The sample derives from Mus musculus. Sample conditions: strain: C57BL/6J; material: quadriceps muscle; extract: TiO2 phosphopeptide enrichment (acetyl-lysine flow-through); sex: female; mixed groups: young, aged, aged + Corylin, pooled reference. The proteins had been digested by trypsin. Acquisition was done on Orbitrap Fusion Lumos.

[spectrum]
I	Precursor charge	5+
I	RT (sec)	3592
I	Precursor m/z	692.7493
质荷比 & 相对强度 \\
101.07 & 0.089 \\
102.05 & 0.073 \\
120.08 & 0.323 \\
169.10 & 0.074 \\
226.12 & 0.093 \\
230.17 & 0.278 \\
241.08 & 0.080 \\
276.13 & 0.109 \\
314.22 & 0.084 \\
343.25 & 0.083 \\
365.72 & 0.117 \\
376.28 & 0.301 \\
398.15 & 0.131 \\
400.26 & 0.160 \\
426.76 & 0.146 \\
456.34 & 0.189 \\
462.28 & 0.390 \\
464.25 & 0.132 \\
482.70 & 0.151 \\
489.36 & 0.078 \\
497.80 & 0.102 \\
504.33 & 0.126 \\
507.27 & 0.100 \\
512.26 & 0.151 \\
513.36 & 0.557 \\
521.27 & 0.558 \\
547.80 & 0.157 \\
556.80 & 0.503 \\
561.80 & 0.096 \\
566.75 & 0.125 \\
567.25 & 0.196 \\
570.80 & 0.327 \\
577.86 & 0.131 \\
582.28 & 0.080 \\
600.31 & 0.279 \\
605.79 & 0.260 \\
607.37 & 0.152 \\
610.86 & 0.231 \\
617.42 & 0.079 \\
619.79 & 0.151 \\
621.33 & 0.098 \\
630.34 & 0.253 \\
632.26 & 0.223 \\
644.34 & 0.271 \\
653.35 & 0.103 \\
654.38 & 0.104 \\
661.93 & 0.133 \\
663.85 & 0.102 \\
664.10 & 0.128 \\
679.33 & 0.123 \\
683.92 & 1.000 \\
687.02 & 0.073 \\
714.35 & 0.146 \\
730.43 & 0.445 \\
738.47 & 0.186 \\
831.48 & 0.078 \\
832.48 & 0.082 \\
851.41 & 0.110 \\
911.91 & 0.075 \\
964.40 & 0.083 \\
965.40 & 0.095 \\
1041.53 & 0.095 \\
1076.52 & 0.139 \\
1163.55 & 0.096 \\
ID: [TMT6plex]-LLGPQNAAAVFQAQNSDVQDSPQHNPEQAR
How sure: 0.90
PTMs: a TMT 6/10/11-plex tag on the N-terminus
Elemental formula: C144[13C]4H232N45[15N]O50
Calculated mass: 3458.7130 Da
Cleavages seen: 9 of 29
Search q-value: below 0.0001
Measured neutral mass: 3458.710 Da
Peak labels: 101.07 is Q immonium, 102.05 is E immonium, 120.08 is F immonium, 230.17 is cleaved tag, 343.25 is b1, 456.34 is b2, 513.36 is b3, 582.28 is y10^2, 600.31 is y5, 714.35 is y6, 738.47 is b5, 851.41 is y7, 1076.52 is y9, 1163.55 is y10